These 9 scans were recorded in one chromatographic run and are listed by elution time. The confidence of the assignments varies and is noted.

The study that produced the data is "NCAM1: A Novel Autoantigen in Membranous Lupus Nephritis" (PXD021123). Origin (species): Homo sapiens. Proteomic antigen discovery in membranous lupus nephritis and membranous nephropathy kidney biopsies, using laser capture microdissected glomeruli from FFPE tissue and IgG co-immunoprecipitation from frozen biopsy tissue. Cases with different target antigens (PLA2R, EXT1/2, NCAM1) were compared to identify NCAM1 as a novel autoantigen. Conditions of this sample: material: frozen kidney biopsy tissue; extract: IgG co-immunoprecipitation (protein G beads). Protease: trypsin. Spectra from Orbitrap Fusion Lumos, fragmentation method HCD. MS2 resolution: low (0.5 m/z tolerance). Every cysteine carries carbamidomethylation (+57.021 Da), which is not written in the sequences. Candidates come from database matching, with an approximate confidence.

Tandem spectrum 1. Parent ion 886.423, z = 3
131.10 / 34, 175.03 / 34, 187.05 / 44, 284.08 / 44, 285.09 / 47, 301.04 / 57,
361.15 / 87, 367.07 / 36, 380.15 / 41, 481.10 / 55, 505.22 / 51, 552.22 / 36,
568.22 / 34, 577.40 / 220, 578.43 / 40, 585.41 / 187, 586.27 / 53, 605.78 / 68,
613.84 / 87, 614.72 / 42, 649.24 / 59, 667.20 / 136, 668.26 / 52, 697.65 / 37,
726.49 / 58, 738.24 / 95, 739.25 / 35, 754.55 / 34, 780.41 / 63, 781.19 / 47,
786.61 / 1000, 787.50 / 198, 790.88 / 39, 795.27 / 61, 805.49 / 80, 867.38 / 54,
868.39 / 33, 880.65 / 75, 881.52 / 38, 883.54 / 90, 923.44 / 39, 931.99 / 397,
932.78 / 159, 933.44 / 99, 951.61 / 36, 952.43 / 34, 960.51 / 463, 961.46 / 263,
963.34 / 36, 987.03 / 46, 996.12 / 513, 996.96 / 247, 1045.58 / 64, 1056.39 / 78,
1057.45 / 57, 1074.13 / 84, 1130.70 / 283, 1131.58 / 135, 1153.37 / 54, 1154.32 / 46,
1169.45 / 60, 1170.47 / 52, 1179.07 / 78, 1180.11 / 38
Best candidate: GEGGPP(ox)GVAGPP(ox)GGSGP(ox)AGPP(ox)GP(ox)QGVKGER
Conf.: unlikely, 35%
Not ruled out: GEGGPP(ox)GVAGPP(ox)GGSGPAGP(ox)P(ox)GP(ox)QGVKGER, unlikely, 35%
Localization is not certain.
Matched peaks, assuming the first:
131.10 / 34 <?>, 175.03 / 34 <y1>, 187.05 / 44 <b2>, 284.08 / 44 <?>, 285.09 / 47 <?>, 301.04 / 57 <b4>,
361.15 / 87 <y3>, 367.07 / 36 <?>, 380.15 / 41 <b5-H2O>, 481.10 / 55 <?>, 505.22 / 51 <?>, 552.22 / 36 <?>,
568.22 / 34 <b7>, 577.40 / 220 <y11 2+>, 578.43 / 40 <?>, 585.41 / 187 <?>, 586.27 / 53 <?>, 605.78 / 68 <y12 2+>,
613.84 / 87 <?>, 614.72 / 42 <?>, 649.24 / 59 <b8-H2O>, 667.20 / 136 <b8>, 668.26 / 52 <b8 M+1>, 697.65 / 37 <?>,
726.49 / 58 <y15 2+>, 738.24 / 95 <b9>, 739.25 / 35 <b9 M+1>, 754.55 / 34 <?>, 780.41 / 63 <?>, 781.19 / 47 <?>,
786.61 / 1000 <y26 3+>, 787.50 / 198 <?>, 790.88 / 39 <?>, 795.27 / 61 <b10>, 805.49 / 80 <y27 3+>, 867.38 / 54 <?>,
868.39 / 33 <?>, 880.65 / 75 <?>, 881.52 / 38 <?>, 883.54 / 90 <y19 2+>, 923.44 / 39 <?>, 931.99 / 397 <y20 2+>,
932.78 / 159 <?>, 933.44 / 99 <?>, 951.61 / 36 <?>, 952.43 / 34 <?>, 960.51 / 463 <y21 2+>, 961.46 / 263 <?>,
963.34 / 36 <?>, 987.03 / 46 <?>, 996.12 / 513 <y22 2+>, 996.96 / 247 <?>, 1045.58 / 64 <y23 2+>, 1056.39 / 78 <y10>,
1057.45 / 57 <y10 M+1>, 1074.13 / 84 <y24 2+>, 1130.70 / 283 <y25 2+>, 1131.58 / 135 <?>, 1153.37 / 54 <y11>, 1154.32 / 46 <y11 M+1>,
1169.45 / 60 <?>, 1170.47 / 52 <?>, 1179.07 / 78 <y26 2+>, 1180.11 / 38 <?>

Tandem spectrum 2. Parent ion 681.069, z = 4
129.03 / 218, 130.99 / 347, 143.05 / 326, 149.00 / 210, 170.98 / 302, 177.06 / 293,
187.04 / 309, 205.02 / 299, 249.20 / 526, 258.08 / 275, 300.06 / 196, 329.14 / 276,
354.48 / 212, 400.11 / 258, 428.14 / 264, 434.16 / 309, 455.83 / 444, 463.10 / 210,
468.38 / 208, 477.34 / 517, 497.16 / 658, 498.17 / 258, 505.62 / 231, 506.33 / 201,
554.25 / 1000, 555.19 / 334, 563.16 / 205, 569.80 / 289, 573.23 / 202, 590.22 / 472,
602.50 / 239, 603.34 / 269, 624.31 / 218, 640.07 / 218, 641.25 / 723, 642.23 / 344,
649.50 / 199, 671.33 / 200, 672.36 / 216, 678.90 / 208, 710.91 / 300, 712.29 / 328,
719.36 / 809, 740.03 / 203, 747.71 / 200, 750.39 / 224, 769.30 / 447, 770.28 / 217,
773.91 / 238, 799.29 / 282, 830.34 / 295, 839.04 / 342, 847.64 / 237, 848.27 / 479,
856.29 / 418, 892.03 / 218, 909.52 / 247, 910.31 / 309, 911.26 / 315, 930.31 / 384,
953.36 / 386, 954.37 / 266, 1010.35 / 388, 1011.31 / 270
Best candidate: no peptide assigned

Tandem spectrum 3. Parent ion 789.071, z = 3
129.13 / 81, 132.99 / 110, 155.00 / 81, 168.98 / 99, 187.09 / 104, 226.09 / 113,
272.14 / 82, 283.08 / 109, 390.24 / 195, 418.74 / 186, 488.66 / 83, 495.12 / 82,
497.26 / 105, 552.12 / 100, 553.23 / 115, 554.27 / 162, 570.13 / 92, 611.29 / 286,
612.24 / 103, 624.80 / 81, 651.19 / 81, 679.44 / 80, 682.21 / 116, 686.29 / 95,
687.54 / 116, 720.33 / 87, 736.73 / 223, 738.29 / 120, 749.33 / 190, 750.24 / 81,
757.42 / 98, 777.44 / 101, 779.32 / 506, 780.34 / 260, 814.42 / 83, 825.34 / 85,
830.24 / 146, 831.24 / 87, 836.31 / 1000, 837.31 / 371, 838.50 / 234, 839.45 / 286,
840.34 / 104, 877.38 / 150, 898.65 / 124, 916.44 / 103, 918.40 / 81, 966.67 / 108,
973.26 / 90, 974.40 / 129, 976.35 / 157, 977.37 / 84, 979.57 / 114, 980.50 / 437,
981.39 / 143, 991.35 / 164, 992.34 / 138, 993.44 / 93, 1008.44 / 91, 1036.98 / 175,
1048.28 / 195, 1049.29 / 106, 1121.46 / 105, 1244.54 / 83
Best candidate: GETGPAGPAGPVGPVGAR(cit)GPAGPQGPR
Conf.: probable, 95%
Share of listed intensity explained: 54%
Matched peaks:
129.13 / 81 <?>, 132.99 / 110 <?>, 155.00 / 81 <?>, 168.98 / 99 <b2-H2O>, 187.09 / 104 <b2>, 226.09 / 113 <?>,
272.14 / 82 <y2>, 283.08 / 109 <?>, 390.24 / 195 <y8 2+>, 418.74 / 186 <y9 2+>, 488.66 / 83 <?>, 495.12 / 82 <b6-H2O>,
497.26 / 105 <y10 2+>, 552.12 / 100 <b7-H2O>, 553.23 / 115 <?>, 554.27 / 162 <y5>, 570.13 / 92 <b7>, 611.29 / 286 <y6>,
612.24 / 103 <y6 M+1>, 624.80 / 81 <?>, 651.19 / 81 <b16 2+>, 679.44 / 80 <?>, 682.21 / 116 <y7>, 686.29 / 95 <?>,
687.54 / 116 <?>, 720.33 / 87 <b9-H2O>, 736.73 / 223 <?>, 738.29 / 120 <b9>, 749.33 / 190 <?>, 750.24 / 81 <?>,
757.42 / 98 <?>, 777.44 / 101 <?>, 779.32 / 506 <y8>, 780.34 / 260 <y8 M+1>, 814.42 / 83 <y18 2+>, 825.34 / 85 <?>,
830.24 / 146 <?>, 831.24 / 87 <?>, 836.31 / 1000 <y9>, 837.31 / 371 <y9 M+1>, 838.50 / 234 <?>, 839.45 / 286 <?>,
840.34 / 104 <?>, 877.38 / 150 <?>, 898.65 / 124 <y20 2+>, 916.44 / 103 <?>, 918.40 / 81 <?>, 966.67 / 108 <?>,
973.26 / 90 <?>, 974.40 / 129 <?>, 976.35 / 157 <y10-NH3>, 977.37 / 84 <y10-NH3 M+1>, 979.57 / 114 <?>, 980.50 / 437 <?>,
981.39 / 143 <?>, 991.35 / 164 <b12>, 992.34 / 138 <?>, 993.44 / 93 <?>, 1008.44 / 91 <?>, 1036.98 / 175 <?>,
1048.28 / 195 <b13>, 1049.29 / 106 <b13 M+1>, 1121.46 / 105 <y12>, 1244.54 / 83 <b15>

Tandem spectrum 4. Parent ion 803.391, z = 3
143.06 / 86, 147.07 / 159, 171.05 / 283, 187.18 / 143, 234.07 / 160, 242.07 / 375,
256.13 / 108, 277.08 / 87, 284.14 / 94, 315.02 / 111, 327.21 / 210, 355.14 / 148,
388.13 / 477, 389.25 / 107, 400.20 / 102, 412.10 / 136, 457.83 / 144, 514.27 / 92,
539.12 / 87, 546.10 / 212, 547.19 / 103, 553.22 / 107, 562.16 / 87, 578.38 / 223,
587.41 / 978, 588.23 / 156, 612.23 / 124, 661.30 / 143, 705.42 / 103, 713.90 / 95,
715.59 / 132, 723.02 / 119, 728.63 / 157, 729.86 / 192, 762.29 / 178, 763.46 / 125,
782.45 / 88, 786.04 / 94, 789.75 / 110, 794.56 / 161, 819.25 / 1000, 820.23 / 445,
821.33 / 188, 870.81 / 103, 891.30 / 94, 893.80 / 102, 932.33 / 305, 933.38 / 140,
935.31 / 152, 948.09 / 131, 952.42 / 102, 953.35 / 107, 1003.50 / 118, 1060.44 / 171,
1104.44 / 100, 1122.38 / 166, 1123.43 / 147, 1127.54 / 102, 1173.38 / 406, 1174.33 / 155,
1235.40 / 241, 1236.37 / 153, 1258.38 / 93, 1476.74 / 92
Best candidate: GETGPP(ox)GPVGSP(ox)GLP(ox)GAIGTDGTP(ox)GAK
Conf.: likely, 65%
Not ruled out: GETGP(ox)PGPVGSP(ox)GLP(ox)GAIGTDGTP(ox)GAK, unlikely, 5%
Localization is not certain.
Matched peaks, assuming the first:
143.06 / 86 <?>, 147.07 / 159 <y1>, 171.05 / 283 <?>, 187.18 / 143 <?>, 234.07 / 160 <?>, 242.07 / 375 <?>,
256.13 / 108 <?>, 277.08 / 87 <?>, 284.14 / 94 <?>, 315.02 / 111 <?>, 327.21 / 210 <?>, 355.14 / 148 <?>,
388.13 / 477 <y4>, 389.25 / 107 <y4 M+1>, 400.20 / 102 <?>, 412.10 / 136 <?>, 457.83 / 144 <?>, 514.27 / 92 <?>,
539.12 / 87 <?>, 546.10 / 212 <y6>, 547.19 / 103 <y6 M+1>, 553.22 / 107 <?>, 562.16 / 87 <b13 2+>, 578.38 / 223 <?>,
587.41 / 978 <y13 2+>, 588.23 / 156 <?>, 612.23 / 124 <b7>, 661.30 / 143 <y7>, 705.42 / 103 <?>, 713.90 / 95 <?>,
715.59 / 132 <?>, 723.02 / 119 <?>, 728.63 / 157 <y16 2+>, 729.86 / 192 <b17-H2O 2+>, 762.29 / 178 <y8>, 763.46 / 125 <?>,
782.45 / 88 <?>, 786.04 / 94 <?>, 789.75 / 110 <?>, 794.56 / 161 <?>, 819.25 / 1000 <y9>, 820.23 / 445 <y9 M+1>,
821.33 / 188 <?>, 870.81 / 103 <?>, 891.30 / 94 <?>, 893.80 / 102 <?>, 932.33 / 305 <y10>, 933.38 / 140 <y10 M+1>,
935.31 / 152 <?>, 948.09 / 131 <?>, 952.42 / 102 <b11>, 953.35 / 107 <?>, 1003.50 / 118 <y11>, 1060.44 / 171 <y12>,
1104.44 / 100 <?>, 1122.38 / 166 <b13>, 1123.43 / 147 <b13 M+1>, 1127.54 / 102 <?>, 1173.38 / 406 <y13>, 1174.33 / 155 <y13 M+1>,
1235.40 / 241 <b14>, 1236.37 / 153 <b14 M+1>, 1258.38 / 93 <?>, 1476.74 / 92 <?>

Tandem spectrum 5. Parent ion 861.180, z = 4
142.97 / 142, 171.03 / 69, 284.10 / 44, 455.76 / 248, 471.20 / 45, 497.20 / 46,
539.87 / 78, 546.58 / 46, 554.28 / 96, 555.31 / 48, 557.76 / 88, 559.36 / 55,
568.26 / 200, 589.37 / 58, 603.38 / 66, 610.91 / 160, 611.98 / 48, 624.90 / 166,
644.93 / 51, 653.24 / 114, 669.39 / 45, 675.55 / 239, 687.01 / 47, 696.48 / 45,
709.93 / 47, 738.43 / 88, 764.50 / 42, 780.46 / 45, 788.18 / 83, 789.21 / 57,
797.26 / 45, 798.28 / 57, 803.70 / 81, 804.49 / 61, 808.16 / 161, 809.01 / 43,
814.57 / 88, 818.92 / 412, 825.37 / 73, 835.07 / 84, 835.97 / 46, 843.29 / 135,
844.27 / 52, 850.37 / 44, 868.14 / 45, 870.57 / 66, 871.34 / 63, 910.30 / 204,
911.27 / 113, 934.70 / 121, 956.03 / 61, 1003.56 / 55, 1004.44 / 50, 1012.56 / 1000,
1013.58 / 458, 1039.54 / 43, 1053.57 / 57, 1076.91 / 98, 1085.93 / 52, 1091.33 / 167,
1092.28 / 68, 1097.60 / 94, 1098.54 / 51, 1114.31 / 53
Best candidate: no reliable match

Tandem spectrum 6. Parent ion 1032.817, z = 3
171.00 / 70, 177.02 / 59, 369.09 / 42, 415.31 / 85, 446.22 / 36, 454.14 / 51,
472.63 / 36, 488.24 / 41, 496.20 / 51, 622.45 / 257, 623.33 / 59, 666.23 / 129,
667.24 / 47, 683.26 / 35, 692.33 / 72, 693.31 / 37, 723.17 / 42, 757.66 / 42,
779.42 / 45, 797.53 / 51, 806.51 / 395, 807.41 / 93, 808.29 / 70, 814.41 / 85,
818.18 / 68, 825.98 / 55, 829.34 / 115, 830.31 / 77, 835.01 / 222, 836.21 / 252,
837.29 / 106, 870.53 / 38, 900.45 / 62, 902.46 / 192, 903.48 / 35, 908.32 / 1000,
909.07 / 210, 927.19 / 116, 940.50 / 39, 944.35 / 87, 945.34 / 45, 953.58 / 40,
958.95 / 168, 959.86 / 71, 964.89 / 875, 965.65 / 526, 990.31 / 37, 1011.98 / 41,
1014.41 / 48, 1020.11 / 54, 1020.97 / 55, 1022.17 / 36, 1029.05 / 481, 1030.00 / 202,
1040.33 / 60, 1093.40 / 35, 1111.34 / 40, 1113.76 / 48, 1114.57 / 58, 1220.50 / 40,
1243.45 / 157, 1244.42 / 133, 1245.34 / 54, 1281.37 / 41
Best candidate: GFP(ox)GPP(ox)GP(ox)DGLP(ox)GSMGPP(ox)GTP(ox)SVDHGFLVTR
Conf.: unlikely, 25%
Not ruled out: GFP(ox)GP(ox)P(ox)GPDGLP(ox)GSMGPP(ox)GTP(ox)SVDHGFLVTR, unlikely, 10%
Localization is not certain.
Matched peaks, assuming the first:
171.00 / 70 <?>, 177.02 / 59 <a2>, 369.09 / 42 <?>, 415.31 / 85 <y7 2+>, 446.22 / 36 <?>, 454.14 / 51 <b5-H2O>,
472.63 / 36 <y8 2+>, 488.24 / 41 <y4>, 496.20 / 51 <?>, 622.45 / 257 <y11 2+>, 623.33 / 59 <?>, 666.23 / 129 <?>,
667.24 / 47 <?>, 683.26 / 35 <?>, 692.33 / 72 <y6>, 693.31 / 37 <y6 M+1>, 723.17 / 42 <?>, 757.66 / 42 <?>,
779.42 / 45 <?>, 797.53 / 51 <?>, 806.51 / 395 <y15 2+>, 807.41 / 93 <?>, 808.29 / 70 <?>, 814.41 / 85 <?>,
818.18 / 68 <?>, 825.98 / 55 <?>, 829.34 / 115 <y7>, 830.31 / 77 <y7 M+1>, 835.01 / 222 <y16 2+>, 836.21 / 252 <?>,
837.29 / 106 <?>, 870.53 / 38 <?>, 900.45 / 62 <y17 2+>, 902.46 / 192 <?>, 903.48 / 35 <?>, 908.32 / 1000 <y27 3+>,
909.07 / 210 <?>, 927.19 / 116 <?>, 940.50 / 39 <?>, 944.35 / 87 <y8>, 945.34 / 45 <y8 M+1>, 953.58 / 40 <?>,
958.95 / 168 <y29-H2O 3+ or y29-NH3 3+>, 959.86 / 71 <?>, 964.89 / 875 <y29 3+>, 965.65 / 526 <?>, 990.31 / 37 <?>, 1011.98 / 41 <?>,
1014.41 / 48 <?>, 1020.11 / 54 <?>, 1020.97 / 55 <?>, 1022.17 / 36 <?>, 1029.05 / 481 <y20 2+>, 1030.00 / 202 <?>,
1040.33 / 60 <b11>, 1093.40 / 35 <?>, 1111.34 / 40 <?>, 1113.76 / 48 <?>, 1114.57 / 58 <?>, 1220.50 / 40 <?>,
1243.45 / 157 <y11>, 1244.42 / 133 <y11 M+1>, 1245.34 / 54 <?>, 1281.37 / 41 <?>

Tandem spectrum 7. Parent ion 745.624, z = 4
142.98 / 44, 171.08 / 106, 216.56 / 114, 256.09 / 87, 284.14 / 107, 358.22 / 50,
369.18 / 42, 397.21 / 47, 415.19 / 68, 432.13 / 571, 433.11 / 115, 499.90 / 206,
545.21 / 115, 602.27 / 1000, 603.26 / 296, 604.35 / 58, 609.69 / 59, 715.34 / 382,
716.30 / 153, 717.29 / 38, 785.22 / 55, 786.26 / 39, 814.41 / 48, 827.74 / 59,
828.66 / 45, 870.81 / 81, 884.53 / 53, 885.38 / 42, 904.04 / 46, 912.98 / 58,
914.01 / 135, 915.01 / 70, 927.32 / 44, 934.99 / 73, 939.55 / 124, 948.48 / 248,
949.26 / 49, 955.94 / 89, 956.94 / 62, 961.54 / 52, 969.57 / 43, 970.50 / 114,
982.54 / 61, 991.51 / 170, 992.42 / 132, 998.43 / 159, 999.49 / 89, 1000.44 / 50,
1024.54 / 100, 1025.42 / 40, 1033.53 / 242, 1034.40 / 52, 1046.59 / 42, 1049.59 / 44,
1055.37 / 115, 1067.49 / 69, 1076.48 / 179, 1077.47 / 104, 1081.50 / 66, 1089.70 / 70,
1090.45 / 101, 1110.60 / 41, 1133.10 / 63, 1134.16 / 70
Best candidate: no confident match

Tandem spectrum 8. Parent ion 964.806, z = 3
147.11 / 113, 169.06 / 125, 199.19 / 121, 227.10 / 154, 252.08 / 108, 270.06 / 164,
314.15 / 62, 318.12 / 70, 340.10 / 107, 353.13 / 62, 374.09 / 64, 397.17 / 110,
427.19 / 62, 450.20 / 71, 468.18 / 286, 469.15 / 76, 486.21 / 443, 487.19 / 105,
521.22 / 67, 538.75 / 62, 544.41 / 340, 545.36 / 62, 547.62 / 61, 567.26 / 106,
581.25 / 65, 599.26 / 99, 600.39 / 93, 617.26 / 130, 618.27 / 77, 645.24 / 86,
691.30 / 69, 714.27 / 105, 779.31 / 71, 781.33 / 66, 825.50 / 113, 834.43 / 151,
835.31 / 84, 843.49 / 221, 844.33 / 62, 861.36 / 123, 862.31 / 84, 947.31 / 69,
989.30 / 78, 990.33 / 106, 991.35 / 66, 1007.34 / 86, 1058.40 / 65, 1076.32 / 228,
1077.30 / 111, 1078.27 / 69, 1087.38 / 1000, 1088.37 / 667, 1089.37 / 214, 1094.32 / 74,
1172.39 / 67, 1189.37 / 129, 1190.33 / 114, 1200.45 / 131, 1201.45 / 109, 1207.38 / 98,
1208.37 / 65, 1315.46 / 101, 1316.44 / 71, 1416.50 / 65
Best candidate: LLSMNEM(ox)TASLPATTDLPEFFVASYK
Conf.: probable, 85%
Not ruled out: LLSM(ox)NEMTASLPATTDLPEFFVASYK, unlikely, 15%
Localization is not certain.
Share of listed intensity explained: 60%
Matched peaks, assuming the first:
147.11 / 113 <y1>, 169.06 / 125 <?>, 199.19 / 121 <y3 2+ or a2>, 227.10 / 154 <b2>, 252.08 / 108 <?>, 270.06 / 164 <?>,
314.15 / 62 <b3>, 318.12 / 70 <?>, 340.10 / 107 <?>, 353.13 / 62 <?>, 374.09 / 64 <?>, 397.17 / 110 <y3>,
427.19 / 62 <b4-H2O>, 450.20 / 71 <y4-H2O>, 468.18 / 286 <y4>, 469.15 / 76 <y4 M+1>, 486.21 / 443 <?>, 487.19 / 105 <?>,
521.22 / 67 <?>, 538.75 / 62 <?>, 544.41 / 340 <y9 2+>, 545.36 / 62 <?>, 547.62 / 61 <?>, 567.26 / 106 <y5>,
581.25 / 65 <?>, 599.26 / 99 <?>, 600.39 / 93 <?>, 617.26 / 130 <?>, 618.27 / 77 <?>, 645.24 / 86 <?>,
691.30 / 69 <?>, 714.27 / 105 <y6>, 779.31 / 71 <?>, 781.33 / 66 <?>, 825.50 / 113 <?>, 834.43 / 151 <y15-H2O 2+>,
835.31 / 84 <?>, 843.49 / 221 <y15 2+>, 844.33 / 62 <?>, 861.36 / 123 <y7>, 862.31 / 84 <y7 M+1>, 947.31 / 69 <?>,
989.30 / 78 <b9-H2O>, 990.33 / 106 <b9-NH3 or y8>, 991.35 / 66 <?>, 1007.34 / 86 <b9>, 1058.40 / 65 <?>, 1076.32 / 228 <b10-H2O>,
1077.30 / 111 <b10-H2O M+1>, 1078.27 / 69 <?>, 1087.38 / 1000 <y9>, 1088.37 / 667 <y9 M+1>, 1089.37 / 214 <?>, 1094.32 / 74 <?>,
1172.39 / 67 <?>, 1189.37 / 129 <?>, 1190.33 / 114 <?>, 1200.45 / 131 <y10>, 1201.45 / 109 <y10 M+1>, 1207.38 / 98 <b11>,
1208.37 / 65 <b11 M+1>, 1315.46 / 101 <y11>, 1316.44 / 71 <y11 M+1>, 1416.50 / 65 <y12>

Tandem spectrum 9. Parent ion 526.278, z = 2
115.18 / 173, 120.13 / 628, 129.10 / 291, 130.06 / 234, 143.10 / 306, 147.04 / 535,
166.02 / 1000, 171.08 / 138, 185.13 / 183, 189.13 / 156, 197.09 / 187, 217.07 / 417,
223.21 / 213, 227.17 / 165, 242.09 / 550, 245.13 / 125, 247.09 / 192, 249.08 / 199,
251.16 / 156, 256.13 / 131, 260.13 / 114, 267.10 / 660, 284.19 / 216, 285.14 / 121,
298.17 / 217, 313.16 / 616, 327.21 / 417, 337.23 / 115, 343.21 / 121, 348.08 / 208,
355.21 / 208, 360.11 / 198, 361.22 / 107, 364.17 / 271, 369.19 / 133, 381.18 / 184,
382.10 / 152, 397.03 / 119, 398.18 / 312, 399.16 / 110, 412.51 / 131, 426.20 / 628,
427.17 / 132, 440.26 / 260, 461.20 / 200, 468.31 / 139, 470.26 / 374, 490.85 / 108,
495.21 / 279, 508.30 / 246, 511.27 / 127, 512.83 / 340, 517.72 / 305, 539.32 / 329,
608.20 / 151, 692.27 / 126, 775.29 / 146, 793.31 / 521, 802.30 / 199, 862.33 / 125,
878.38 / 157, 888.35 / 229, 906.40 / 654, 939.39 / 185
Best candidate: AAVALLMDTF
Conf.: confident, 99%
Share of listed intensity explained: 33%
Matched peaks:
115.18 / 173 <?>, 120.13 / 628 <F immonium>, 129.10 / 291 <?>, 130.06 / 234 <?>, 143.10 / 306 <b2>, 147.04 / 535 <?>,
166.02 / 1000 <y1>, 171.08 / 138 <?>, 185.13 / 183 <?>, 189.13 / 156 <?>, 197.09 / 187 <?>, 217.07 / 417 <?>,
223.21 / 213 <?>, 227.17 / 165 <?>, 242.09 / 550 <b3>, 245.13 / 125 <?>, 247.09 / 192 <?>, 249.08 / 199 <y2-H2O>,
251.16 / 156 <?>, 256.13 / 131 <?>, 260.13 / 114 <?>, 267.10 / 660 <y2>, 284.19 / 216 <?>, 285.14 / 121 <?>,
298.17 / 217 <?>, 313.16 / 616 <b4>, 327.21 / 417 <?>, 337.23 / 115 <?>, 343.21 / 121 <?>, 348.08 / 208 <?>,
355.21 / 208 <?>, 360.11 / 198 <?>, 361.22 / 107 <?>, 364.17 / 271 <?>, 369.19 / 133 <?>, 381.18 / 184 <?>,
382.10 / 152 <y3>, 397.03 / 119 <?>, 398.18 / 312 <?>, 399.16 / 110 <?>, 412.51 / 131 <?>, 426.20 / 628 <b5>,
427.17 / 132 <b5 M+1>, 440.26 / 260 <?>, 461.20 / 200 <?>, 468.31 / 139 <?>, 470.26 / 374 <?>, 490.85 / 108 <?>,
495.21 / 279 <?>, 508.30 / 246 <?>, 511.27 / 127 <a6>, 512.83 / 340 <?>, 517.72 / 305 <?>, 539.32 / 329 <b6>,
608.20 / 151 <y5-H2O>, 692.27 / 126 <?>, 775.29 / 146 <?>, 793.31 / 521 <?>, 802.30 / 199 <?>, 862.33 / 125 <?>,
878.38 / 157 <?>, 888.35 / 229 <?>, 906.40 / 654 <?>, 939.39 / 185 <?>